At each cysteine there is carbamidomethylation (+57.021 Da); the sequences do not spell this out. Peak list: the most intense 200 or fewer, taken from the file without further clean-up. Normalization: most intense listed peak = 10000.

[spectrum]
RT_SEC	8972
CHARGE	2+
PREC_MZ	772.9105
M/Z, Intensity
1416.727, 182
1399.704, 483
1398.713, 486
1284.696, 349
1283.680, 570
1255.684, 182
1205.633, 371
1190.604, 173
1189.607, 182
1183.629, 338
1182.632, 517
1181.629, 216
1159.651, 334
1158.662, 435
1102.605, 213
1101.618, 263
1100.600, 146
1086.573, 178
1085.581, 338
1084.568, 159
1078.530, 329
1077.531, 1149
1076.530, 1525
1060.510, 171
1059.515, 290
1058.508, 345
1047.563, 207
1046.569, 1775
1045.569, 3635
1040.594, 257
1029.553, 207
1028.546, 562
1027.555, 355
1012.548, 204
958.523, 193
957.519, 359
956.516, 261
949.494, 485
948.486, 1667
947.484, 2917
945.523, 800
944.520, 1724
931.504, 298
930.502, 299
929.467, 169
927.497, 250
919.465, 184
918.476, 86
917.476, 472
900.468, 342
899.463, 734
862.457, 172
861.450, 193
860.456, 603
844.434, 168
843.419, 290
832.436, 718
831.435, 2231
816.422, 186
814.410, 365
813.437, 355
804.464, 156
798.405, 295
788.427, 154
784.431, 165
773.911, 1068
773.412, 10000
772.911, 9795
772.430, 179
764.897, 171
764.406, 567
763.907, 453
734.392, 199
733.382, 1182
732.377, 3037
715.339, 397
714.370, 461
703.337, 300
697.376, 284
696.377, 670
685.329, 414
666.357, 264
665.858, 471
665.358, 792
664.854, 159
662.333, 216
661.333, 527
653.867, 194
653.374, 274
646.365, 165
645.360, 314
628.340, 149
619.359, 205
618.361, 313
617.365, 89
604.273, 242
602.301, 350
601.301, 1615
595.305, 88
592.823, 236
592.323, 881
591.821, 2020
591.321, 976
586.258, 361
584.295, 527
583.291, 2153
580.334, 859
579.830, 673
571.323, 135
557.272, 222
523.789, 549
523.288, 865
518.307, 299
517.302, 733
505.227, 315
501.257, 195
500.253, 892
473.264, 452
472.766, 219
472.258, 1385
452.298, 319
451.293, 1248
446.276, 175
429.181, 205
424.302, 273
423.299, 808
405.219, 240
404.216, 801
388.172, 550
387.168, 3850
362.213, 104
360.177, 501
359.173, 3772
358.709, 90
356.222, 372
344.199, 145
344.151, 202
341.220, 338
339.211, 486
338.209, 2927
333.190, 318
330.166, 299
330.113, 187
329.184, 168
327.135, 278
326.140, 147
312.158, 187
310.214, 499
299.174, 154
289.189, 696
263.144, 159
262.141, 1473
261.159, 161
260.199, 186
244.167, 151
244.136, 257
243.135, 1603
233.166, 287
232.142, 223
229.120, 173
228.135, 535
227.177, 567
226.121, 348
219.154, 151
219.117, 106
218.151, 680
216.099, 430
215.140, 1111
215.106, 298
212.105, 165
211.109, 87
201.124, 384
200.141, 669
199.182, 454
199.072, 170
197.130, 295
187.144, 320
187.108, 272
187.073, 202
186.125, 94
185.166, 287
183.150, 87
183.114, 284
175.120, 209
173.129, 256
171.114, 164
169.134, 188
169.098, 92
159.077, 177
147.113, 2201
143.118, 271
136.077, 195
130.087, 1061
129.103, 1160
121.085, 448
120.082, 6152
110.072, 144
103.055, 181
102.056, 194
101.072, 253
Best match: Q(+0.98)LLLESQSQLDAAK (probable)
Modified residues: deamidation on Q1
Chemical formula: C66H113N17O25
Precursor mass error: -1.9 ppm
Bonds covered: 12 of 13
From protein: Ribosome-binding protein 1 (RRBP1, Q9P2E9)
Protein positions: 1228-1241
Species: Homo sapiens
Assigned peaks: [(147.11, "y1"), (218.15, "y2"), (289.19, "y3"), (404.22, "y4"), (517.30, "y5"), (645.36, "y6"), (860.46, "y8"), (947.48, "y9"), (1076.53, "y10"), (1189.61, "y11"), (595.31, "y11^2+"), (243.14, "b2"), (356.22, "b3"), (813.44, "b7"), (1398.71, "b13"), (129.10, "y1-H2O"), (130.09, "y1-NH3"), (200.14, "y2-H2O"), (201.12, "y2-NH3"), (628.34, "y6-NH3"), (843.42, "y8-NH3"), (929.47, "y9-H2O"), (1058.51, "y10-H2O"), (338.21, "b3-H2O"), (451.29, "b4-H2O"), (580.33, "b5-H2O"), (102.06, "a1"), (215.14, "a2"), (763.91, "prec-H2O^2+"), (764.41, "prec-NH3^2+"), (772.91, "prec^2+"), (312.16, "int(LES-H2O)"), (329.18, "int(SQL)"), (330.17, "int(LES)"), (101.07, "imm Q"), (219.15, "y2 M+1"), (244.14, "b2 M+1"), (339.21, "b3-H2O M+1"), (405.22, "y4 M+1"), (452.30, "b4-H2O M+1"), (518.31, "y5 M+1"), (646.37, "y6 M+1"), (773.41, "prec^2+ M+1"), (773.91, "prec^2+ M+2"), (948.49, "y9 M+1"), (949.49, "y9 M+2"), (1059.52, "y10-H2O M+1"), (1060.51, "y10-H2O M+2"), (1077.53, "y10 M+1"), (1078.53, "y10 M+2"), (1190.60, "y11 M+1"), (1399.70, "b13 M+1")]

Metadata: The sample under study is from Homo sapiens. Conditions of this sample: method: Q Exactive, LC-MS/MS. Enzyme: trypsin. The spectra were recorded with HCD fragmentation.